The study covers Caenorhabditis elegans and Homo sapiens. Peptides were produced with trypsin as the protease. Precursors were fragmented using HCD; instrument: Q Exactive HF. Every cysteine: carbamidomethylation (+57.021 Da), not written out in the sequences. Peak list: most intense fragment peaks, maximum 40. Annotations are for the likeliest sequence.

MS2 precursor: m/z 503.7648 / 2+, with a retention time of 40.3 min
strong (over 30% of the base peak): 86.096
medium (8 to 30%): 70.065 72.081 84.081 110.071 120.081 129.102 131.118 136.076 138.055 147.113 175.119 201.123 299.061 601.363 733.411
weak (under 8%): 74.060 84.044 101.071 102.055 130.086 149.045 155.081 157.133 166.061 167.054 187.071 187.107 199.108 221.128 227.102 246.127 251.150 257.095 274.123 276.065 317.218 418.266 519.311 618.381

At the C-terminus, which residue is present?
Lysine (K).

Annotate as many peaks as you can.
147.113 [y_1], 317.218 [y_3], 418.266 [y_4], 519.311 [y_5], 618.381 [y_6], 733.411 [y_7], 274.123 [b_2], 129.102 [y_1-H2O], 130.086 [y_1-NH3], 201.123 [y_4-NH3++], 601.363 [y_6-NH3], 246.127 [a_2], 276.065 [int. CD], 72.081 [V immonium], 74.060 [T immonium], 84.081 [K-NH3 immonium], 86.096 [L/I immonium]

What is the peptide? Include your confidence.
{"LCDVTTGLK": "high"}

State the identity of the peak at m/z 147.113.
m/z 147.113 is due to y_1, that is, the last residue (K), charge 1+.

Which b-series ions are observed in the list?
b2.

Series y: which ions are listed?
y1, y3, y4, y5, y6 and y7.